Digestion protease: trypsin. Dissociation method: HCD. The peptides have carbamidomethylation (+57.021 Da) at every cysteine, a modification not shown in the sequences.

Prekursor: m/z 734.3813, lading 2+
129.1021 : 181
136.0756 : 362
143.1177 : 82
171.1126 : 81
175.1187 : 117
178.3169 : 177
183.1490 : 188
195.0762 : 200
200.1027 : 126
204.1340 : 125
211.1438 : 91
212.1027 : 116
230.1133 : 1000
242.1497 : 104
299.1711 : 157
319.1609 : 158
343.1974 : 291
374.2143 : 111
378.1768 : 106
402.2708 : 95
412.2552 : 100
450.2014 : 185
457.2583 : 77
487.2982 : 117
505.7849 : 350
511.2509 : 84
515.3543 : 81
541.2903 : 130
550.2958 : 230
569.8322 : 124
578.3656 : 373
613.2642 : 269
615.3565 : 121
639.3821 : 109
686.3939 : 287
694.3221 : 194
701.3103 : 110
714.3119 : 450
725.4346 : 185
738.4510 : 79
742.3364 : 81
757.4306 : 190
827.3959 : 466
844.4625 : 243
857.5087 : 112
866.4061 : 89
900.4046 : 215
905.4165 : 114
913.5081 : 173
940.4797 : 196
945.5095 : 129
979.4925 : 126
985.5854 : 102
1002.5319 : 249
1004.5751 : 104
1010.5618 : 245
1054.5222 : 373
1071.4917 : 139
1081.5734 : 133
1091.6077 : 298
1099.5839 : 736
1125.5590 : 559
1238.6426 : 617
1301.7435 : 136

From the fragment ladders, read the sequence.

Taking the precursor at m/z 734.3813 with its charge of 2+, we get a neutral mass of 1466.748 Da.

y ladder from the C-terminus, baseline water + proton = 19.018:
y2 204.1340: +185.1162 = maybe G + K; order not shown
y3 319.1609: +115.0269 = D
y4 450.2014: +131.0405 = M
y5 613.2642: +163.0628 = Y
y6 714.3119: +101.0477 = T
y7 827.3959: +113.0840 = L/I
y8 940.4797: +113.0838 = L/I
y9 1054.5222: +114.0425 = N
y10 1125.5590: +71.0368 = A
y11 1238.6426: +113.0836 = L/I
Mass difference, last y ion to MH+: 229.11 = maybe Q + T; order not shown

In the b series, reading runs from the N-terminus and begins at a proton (1.007):
b2 230.1133: +229.1060 = maybe Q + T; order not shown
b3 343.1974: +113.0841 = L/I

That gives [229.1060]LANLLTYMD[185.1162]; these steps do not settle the rest. Read L as L or I.

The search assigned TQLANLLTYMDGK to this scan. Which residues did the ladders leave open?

TQ weighs 229.106, for the gap of 229.1060.
GK weighs 185.116, for the gap of 185.1162.
Calculated mass 1466.744 Da; observed 1466.748 Da.

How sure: confident, 99%
Explained peaks:
m/z 204.1340: y2
m/z 319.1609: y3
m/z 450.2014: y4
m/z 613.2642: y5
m/z 714.3119: y6
m/z 827.3959: y7
m/z 940.4797: y8
m/z 1054.5222: y9
m/z 1125.5590: y10
m/z 1238.6426: y11
m/z 230.1133: b2
m/z 343.1974: b3
m/z 129.1021: y1-H2O
m/z 212.1027: b2-H2O
m/z 511.2509: b5-NH3
m/z 299.1711: int. LAN
m/z 136.0756: imm(Y)
Probable co-eluting peptide: GILQQVVAQYPGTSAAQLAQR/3 at m/z 733.73, with b2 171.1126, y1 175.1187, y3 374.2143, b4 412.2552, y4 487.2982, y5 615.3565, b6 639.3821, y6 686.3939, b7 738.4510, y7 757.4306, y8 844.4625, y9 945.5095, y10 1002.5319, y11 1099.5839